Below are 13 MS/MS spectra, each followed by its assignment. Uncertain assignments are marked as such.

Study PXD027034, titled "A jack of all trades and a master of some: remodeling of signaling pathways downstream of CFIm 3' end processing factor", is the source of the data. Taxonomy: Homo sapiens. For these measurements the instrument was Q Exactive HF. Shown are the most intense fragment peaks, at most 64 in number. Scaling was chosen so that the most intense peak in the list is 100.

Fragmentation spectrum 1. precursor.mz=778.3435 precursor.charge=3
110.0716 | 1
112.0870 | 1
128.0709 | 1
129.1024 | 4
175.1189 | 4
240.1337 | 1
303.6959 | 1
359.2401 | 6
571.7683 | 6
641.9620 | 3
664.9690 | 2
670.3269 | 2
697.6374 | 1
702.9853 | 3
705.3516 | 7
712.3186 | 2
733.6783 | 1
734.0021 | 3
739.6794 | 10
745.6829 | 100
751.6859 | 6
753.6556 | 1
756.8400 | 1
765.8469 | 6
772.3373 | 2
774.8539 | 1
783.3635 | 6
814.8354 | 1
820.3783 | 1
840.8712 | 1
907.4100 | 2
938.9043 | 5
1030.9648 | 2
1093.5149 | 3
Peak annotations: no ion series assigned
Sequence: no confident match

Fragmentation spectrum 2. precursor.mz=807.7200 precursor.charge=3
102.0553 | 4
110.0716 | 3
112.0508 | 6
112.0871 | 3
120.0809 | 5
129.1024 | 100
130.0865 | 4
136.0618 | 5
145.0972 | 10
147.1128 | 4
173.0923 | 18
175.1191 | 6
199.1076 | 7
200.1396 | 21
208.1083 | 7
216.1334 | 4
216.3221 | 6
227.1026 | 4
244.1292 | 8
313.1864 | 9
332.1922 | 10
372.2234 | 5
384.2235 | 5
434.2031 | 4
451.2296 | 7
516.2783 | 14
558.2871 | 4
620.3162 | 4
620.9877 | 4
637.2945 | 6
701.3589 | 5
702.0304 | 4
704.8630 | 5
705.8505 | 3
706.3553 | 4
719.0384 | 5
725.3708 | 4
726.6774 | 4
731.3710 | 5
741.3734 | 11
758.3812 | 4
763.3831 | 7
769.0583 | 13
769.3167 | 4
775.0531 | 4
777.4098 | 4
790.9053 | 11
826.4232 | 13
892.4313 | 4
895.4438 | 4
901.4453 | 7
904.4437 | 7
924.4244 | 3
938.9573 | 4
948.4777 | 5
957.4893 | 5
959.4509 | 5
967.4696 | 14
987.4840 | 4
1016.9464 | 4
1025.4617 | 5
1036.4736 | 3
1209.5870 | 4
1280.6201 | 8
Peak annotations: no ion series assigned
Sequence: unknown

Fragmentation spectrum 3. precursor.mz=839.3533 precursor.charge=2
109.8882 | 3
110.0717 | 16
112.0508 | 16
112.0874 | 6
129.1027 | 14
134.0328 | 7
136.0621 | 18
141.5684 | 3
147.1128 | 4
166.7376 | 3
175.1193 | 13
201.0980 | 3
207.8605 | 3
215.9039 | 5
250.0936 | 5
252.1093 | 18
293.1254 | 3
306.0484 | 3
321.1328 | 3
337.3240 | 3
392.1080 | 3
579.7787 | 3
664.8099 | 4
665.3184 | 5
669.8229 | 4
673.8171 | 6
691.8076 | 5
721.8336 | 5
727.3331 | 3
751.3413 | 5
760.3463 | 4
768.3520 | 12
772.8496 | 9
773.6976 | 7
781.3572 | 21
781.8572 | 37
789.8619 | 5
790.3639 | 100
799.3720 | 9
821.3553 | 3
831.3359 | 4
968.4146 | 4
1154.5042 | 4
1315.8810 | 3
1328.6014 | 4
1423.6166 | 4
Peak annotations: no ion series assigned
Sequence: no reliable match

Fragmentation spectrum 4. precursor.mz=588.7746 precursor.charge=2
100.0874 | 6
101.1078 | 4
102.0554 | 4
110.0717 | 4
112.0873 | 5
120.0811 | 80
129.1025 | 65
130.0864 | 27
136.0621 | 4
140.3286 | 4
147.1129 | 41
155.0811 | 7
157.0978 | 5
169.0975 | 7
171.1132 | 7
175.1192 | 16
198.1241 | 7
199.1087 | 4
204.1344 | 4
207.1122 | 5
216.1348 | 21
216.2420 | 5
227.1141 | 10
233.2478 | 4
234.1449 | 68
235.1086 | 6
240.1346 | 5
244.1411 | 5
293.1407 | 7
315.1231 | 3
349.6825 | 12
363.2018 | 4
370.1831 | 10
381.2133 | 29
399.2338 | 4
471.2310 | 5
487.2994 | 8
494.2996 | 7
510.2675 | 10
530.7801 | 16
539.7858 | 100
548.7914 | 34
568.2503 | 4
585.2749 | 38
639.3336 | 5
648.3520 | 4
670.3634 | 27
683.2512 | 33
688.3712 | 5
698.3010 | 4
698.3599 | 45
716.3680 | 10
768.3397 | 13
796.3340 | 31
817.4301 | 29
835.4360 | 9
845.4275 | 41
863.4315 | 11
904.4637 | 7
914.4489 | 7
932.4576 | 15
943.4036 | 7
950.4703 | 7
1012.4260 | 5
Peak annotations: y1 +K (147.1129), y2 +S (234.1449), y3 +F (381.2133), y4 +L (494.2996), b2 +SR (244.1411), b6 (683.2512), b7 +L (796.3340), b8 +F (943.4036), y1-H2O (129.1025), y1-NH3 (130.0864), y2-H2O (216.1348), y3-H2O (363.2018), y8-H3PO4 (835.4360), b2-NH3 (227.1141), b4-H3PO4 (370.1831), b5-H3PO4 (471.2310), b6-H3PO4 (585.2749), b6-H3PO4++ (293.1407), b7-H3PO4 (698.3599), b7-H3PO4++ (349.6825), b8-H3PO4 (845.4275), b9-H3PO4 (932.4576), b9-H2O (1012.4260), a7 (768.3397), parent-H3PO4++ (539.7858), int. FS-CO (207.1122), int. FS (235.1086), immonium K (101.1078), immonium R-NH3 (112.0873), immonium F (120.0811)
Sequence: SRGS[+79.9663]TNLFSK (0.75); SRGST[+79.9663]NLFSK (0.25)
Taxon: Homo sapiens

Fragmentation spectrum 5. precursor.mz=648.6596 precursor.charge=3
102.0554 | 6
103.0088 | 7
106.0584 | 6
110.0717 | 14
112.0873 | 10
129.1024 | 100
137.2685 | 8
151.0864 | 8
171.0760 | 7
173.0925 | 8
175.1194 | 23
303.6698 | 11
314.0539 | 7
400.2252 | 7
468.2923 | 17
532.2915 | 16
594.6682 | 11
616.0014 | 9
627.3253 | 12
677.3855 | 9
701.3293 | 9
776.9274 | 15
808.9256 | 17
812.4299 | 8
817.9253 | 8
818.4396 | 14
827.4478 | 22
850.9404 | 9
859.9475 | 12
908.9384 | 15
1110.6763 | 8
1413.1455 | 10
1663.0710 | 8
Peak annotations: no ion series assigned
Sequence: unknown

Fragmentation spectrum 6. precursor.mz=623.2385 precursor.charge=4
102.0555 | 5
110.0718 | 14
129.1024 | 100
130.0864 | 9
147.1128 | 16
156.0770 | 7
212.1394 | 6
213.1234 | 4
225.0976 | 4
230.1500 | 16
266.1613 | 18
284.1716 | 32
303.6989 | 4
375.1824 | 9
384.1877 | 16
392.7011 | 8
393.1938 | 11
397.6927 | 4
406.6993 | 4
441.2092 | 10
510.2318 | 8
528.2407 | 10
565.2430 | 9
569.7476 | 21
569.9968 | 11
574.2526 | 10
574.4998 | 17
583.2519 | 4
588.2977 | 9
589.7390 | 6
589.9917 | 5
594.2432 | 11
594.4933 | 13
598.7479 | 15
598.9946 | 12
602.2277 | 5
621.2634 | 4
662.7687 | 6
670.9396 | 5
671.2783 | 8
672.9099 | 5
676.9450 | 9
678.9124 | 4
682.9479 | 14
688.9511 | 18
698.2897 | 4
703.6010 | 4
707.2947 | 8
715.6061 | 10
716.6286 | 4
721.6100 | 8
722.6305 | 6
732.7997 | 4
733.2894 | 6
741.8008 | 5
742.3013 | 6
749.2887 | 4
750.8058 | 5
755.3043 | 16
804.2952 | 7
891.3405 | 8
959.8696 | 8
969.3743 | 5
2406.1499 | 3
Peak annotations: y1 +K (147.1128), y2 +H (284.1716), y4 +ED (528.2407), y6++ +EK (393.1938), b2 +TK (230.1500), b5 +KDD (588.2977), b6 +S[+79.9663] (755.3043), y1-H2O (129.1024), y1-NH3 (130.0864), y2-H2O (266.1613), y4-H2O (510.2318), y6-H2O++ (384.1877), y12-H3PO4++ (707.2947), y13-H3PO4++ (750.8058), b2-H2O (212.1394), b2-NH3 (213.1234), b7-H3PO4++ (397.6927), b8-H3PO4++ (441.2092), b14-H3PO4++ (804.2952), immonium E (102.0555), immonium H (110.0718)
Sequence: TKKDDS[+79.9663]HSAEDS[+79.9663]EDEKEDHK (0.90); TKKDDSHS[+79.9663]AEDS[+79.9663]EDEKEDHK (0.05)
Modifications: phosphorylation on S6 and phosphorylation on S12; Calculated mass: 2488.9269 Da; Cleavages seen: 7 of 19; Taxon: Homo sapiens; Order not fixed by the main ion series: T1-K2, K3-D5, H7-D14, E15-K16, E17-D18

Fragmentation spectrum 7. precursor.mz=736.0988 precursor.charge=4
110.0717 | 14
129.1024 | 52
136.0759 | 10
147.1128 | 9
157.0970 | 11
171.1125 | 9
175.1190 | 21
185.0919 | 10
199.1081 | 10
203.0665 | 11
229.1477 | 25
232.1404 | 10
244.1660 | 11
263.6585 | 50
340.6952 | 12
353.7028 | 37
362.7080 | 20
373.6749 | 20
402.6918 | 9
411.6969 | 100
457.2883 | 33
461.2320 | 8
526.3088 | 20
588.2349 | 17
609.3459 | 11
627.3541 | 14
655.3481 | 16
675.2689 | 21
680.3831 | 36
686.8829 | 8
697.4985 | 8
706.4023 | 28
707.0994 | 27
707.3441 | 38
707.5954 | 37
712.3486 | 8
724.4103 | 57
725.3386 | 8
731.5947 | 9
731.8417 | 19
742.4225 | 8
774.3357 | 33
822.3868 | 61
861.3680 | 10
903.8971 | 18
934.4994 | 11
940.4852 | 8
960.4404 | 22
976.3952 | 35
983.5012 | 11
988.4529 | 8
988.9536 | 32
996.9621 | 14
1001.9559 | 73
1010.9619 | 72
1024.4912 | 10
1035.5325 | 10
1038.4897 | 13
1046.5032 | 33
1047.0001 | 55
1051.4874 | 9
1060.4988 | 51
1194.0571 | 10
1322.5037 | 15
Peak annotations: y1 +R (175.1190), y2 +G (232.1404), y4 +PK (457.2883), y4++ (229.1477), y6 +TS[+79.9663] (725.3386), y7 +P (822.3868), y7++ (411.6969), y8++ +V (461.2320), y28++++ (707.3441), b2 +DS (203.0665), b6 (588.2349), b7 +S (675.2689), b8 +V (774.3357), b9 +S (861.3680), b10 +D (976.3952), b14 (1322.5037), b19++ (903.8971), b20++ +L (960.4404), b21++ +T (1010.9619), b22++ +V (1060.4988), y5-H3PO4 (526.3088), y5-H3PO4++ (263.6585), y6-H3PO4 (627.3541), y7-H3PO4 (724.4103), y7-H3PO4++ (362.7080), y7-H2O++ (402.6918), y19-H3PO4++ (934.4994), y21-H3PO4++ (1035.5325), b21-H2O++ (1001.9559), b22-H2O++ (1051.4874), b25-H3PO4++ (1194.0571), parent-H2O++++ (731.5947), parent-NH3++++ (731.8417), int. GL (171.1125), int. PT (199.1081), y28++++ iso1 (707.5954)
Sequence: DSGRGDSVSDSGSDALRSGLTVPTS[+79.9663]PKGR (0.95)
Modifications: phosphorylation on S25; Calculated mass: 2940.3574 Da; Cleavages seen: 16 of 28; Taxon: Homo sapiens; Order not fixed by the main ion series: G3-D6, S11-D14, A15-G19, T24-S25, P26-K27

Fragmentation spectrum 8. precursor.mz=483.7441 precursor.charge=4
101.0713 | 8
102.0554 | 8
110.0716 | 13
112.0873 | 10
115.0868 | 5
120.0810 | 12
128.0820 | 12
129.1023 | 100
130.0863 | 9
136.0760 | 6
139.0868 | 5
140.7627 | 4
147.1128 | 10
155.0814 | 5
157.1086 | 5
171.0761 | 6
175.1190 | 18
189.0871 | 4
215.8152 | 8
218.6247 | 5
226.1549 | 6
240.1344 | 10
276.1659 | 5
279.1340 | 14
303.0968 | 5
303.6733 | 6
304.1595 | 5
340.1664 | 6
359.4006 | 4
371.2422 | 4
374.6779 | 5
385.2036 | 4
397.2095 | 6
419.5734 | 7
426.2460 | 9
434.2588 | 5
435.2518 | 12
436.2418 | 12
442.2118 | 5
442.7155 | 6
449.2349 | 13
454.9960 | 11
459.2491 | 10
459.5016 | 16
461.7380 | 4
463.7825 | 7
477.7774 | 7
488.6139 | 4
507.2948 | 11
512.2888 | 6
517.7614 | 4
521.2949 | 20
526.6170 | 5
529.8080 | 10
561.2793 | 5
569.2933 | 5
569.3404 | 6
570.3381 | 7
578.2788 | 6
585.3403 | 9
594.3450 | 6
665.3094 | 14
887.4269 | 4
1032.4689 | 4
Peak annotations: y1 +K (147.1128), y4 +SSQ (449.2349), y5 +E (578.2788), y6 +S (665.3094), b6++ (397.2095), y1-H2O (129.1023), y1-NH3 (130.0863), b4-H3PO4 (426.2460), b9-H3PO4++ (477.7774), b9-H2O++ (517.7614), b10-H3PO4++ (521.2949), b10-H2O++ (561.2793), b11-H3PO4++ (585.3403), parent-H3PO4++++ (459.2491), immonium Q (101.0713), immonium E (102.0554), immonium R-NH3 (112.0873), parent-H3PO4++++ iso1 (459.5016)
Sequence: RLSS[+79.9663]LRASTSKSESSQK (0.25); RLSSLRAS[+79.9663]TSKSESSQK (0.25); RLS[+79.9663]SLRASTSKSESSQK (0.25); RLSSLRAST[+79.9663]SKSESSQK (0.20)
Taxon: Homo sapiens

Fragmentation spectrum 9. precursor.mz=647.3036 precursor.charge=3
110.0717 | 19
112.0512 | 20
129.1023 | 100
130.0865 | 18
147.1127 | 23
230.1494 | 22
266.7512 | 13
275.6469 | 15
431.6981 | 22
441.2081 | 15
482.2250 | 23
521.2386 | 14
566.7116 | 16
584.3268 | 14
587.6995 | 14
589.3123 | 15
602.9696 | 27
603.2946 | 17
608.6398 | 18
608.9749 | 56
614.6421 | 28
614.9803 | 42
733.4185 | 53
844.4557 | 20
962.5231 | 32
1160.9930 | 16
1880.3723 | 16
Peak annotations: no ion series assigned
Sequence: unknown

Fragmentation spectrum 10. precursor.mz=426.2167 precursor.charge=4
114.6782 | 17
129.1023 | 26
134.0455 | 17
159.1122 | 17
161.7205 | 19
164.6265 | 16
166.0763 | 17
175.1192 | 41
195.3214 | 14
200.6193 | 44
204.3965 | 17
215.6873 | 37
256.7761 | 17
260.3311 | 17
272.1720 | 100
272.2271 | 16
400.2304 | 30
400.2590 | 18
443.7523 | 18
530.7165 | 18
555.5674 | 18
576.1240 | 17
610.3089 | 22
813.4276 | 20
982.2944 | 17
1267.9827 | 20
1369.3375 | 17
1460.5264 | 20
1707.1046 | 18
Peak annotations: no ion series assigned
Sequence: unassigned

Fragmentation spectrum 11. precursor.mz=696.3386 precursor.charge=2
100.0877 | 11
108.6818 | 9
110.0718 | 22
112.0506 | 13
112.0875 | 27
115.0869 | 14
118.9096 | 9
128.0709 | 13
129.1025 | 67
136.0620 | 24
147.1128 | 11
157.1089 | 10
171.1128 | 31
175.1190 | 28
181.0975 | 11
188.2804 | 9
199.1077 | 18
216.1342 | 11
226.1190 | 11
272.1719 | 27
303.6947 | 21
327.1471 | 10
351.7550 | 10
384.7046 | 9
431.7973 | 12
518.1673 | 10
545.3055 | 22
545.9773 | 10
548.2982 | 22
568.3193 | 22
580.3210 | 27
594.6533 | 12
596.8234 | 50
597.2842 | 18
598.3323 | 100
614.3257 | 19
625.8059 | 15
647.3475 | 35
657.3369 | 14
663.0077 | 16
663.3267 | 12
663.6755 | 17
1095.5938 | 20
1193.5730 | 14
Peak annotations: no ion series assigned
Sequence: unidentified

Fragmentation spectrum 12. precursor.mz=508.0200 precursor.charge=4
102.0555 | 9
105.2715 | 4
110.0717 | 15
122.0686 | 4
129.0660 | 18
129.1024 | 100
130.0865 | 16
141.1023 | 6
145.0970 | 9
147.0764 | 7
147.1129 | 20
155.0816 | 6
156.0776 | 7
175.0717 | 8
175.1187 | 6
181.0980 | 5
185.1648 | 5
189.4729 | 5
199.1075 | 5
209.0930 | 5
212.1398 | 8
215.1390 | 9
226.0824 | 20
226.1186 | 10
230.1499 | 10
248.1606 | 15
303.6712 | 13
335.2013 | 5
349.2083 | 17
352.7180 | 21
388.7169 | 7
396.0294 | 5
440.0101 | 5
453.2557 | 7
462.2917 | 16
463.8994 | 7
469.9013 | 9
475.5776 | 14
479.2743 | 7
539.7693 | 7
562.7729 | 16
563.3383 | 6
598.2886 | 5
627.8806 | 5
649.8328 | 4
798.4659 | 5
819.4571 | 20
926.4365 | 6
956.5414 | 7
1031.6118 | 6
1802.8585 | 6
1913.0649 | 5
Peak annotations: y1 +K (147.1129), y2 +T (248.1606), y3 +T (349.2083), y4 +I (462.2917), y6++ +NK (352.7180), y7 +D (819.4571), y9 +LV (1031.6118), y15+++ (563.3383), b2 +SS (175.0717), y1-H2O (129.1024), y1-NH3 (130.0865), y2-H2O (230.1499), a2 (147.0764), immonium E (102.0555)
Sequence: SSS[+79.9663]TKGKLELVDNKITTK (0.45); SSST[+79.9663]KGKLELVDNKITTK (0.45); SS[+79.9663]STKGKLELVDNKITTK (0.05)
Taxon: Homo sapiens

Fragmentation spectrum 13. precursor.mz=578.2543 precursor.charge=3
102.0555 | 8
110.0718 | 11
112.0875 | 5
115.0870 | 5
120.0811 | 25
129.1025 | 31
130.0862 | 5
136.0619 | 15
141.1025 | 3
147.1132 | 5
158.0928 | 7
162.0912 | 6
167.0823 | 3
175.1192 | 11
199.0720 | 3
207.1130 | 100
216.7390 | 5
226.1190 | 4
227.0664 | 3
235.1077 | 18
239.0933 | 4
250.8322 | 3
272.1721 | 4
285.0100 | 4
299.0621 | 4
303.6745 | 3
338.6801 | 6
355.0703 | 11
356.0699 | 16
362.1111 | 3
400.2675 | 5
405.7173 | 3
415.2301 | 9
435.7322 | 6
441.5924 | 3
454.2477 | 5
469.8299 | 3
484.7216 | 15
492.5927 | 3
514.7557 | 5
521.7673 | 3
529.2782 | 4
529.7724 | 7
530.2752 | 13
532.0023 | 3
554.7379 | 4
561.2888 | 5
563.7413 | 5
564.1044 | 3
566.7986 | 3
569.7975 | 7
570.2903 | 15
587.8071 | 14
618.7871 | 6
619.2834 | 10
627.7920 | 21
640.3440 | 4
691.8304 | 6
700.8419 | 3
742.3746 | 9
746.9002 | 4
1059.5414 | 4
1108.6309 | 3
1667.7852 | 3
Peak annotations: no ion series assigned
Sequence: unassigned